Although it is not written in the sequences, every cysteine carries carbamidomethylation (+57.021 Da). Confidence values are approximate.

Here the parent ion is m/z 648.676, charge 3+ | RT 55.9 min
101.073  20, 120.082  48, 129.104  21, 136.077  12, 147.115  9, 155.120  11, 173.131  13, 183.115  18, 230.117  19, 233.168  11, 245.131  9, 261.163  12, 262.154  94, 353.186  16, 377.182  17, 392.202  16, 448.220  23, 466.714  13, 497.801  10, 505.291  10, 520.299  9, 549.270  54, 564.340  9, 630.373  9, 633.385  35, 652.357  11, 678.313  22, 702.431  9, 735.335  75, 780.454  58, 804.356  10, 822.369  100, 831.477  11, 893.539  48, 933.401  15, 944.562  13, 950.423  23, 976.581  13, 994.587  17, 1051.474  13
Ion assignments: 262.154 y2; 377.182 y3; 448.220 y4; 549.270 y5; 678.313 y6; 735.335 y7; 822.369 y8; 950.423 y9; 1051.474 y10; 520.299 b4; 633.385 b5; 780.454 b6; 893.539 b7; 994.587 b8; 497.801 b8 2+; 804.356 y8-H2O; 933.401 y9-NH3; 466.714 y9-H2O 2+; 976.581 b8-H2O; 230.117 internal TQ; 233.168 internal FI-CO; 245.131 internal PF; 261.163 internal FI; 392.202 internal PFF; 505.291 internal PFFI; 652.357 internal PFFIF; 101.073 immonium Q; 120.082 immonium F
Peptide: KPFFIFLTQSGETADSR, 0.99
Modified residues: none; Calculated monoisotopic mass: 1942.9789 Da; Matched intensity: 84%; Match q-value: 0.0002; Neutral mass: 1943.006 Da; Stretches of unproven order: K1-F4, S16-R17

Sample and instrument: Recorded for this sample: material: bacterial cells; medium: meat simulation medium; time: exponential growth phase. The enzyme used for digestion was trypsin. Acquisition details: instrument Q Exactive HF-X, fragmentation HCD.